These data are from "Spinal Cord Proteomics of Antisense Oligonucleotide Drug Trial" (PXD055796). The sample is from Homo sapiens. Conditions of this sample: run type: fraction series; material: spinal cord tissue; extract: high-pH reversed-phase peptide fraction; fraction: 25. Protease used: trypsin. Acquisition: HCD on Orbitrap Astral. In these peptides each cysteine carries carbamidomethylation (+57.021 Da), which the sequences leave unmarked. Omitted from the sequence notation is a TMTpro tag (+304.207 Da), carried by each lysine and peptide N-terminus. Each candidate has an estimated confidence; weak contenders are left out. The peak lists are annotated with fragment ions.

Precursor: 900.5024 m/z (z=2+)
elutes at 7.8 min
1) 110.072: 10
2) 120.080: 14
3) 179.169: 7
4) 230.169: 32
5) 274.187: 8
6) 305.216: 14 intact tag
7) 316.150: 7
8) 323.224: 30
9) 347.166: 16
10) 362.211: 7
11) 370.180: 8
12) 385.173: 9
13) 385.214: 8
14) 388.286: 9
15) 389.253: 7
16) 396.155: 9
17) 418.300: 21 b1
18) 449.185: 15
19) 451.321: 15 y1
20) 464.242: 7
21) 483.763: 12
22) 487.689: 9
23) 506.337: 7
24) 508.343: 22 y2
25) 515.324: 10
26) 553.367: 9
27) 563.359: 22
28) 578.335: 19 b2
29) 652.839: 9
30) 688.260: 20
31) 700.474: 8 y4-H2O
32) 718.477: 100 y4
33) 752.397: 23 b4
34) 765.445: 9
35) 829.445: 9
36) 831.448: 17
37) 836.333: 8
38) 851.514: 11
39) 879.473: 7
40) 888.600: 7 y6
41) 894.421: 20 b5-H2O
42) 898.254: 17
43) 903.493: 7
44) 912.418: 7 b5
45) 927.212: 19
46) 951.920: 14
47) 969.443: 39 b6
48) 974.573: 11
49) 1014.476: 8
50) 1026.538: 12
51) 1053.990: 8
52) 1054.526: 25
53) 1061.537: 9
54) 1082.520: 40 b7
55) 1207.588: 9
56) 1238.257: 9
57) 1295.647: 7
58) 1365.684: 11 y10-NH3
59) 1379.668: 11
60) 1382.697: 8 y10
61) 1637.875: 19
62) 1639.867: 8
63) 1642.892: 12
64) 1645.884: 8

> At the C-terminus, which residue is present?
K = lysine.

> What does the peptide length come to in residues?
11 residues.

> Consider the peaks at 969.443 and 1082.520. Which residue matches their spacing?
Observed difference: 113.077. Matching residue: leucine or isoleucine (L/I). Residue mass: 113.084.

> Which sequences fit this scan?
LCSSCGLPLGK 0.99

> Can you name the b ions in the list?
b1, b2, b4, b5, b6 and b7.

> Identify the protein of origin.
LIM and calponin homology domains-containing protein 1 (LIMCH1, Q9UPQ0), residues 1012 to 1022.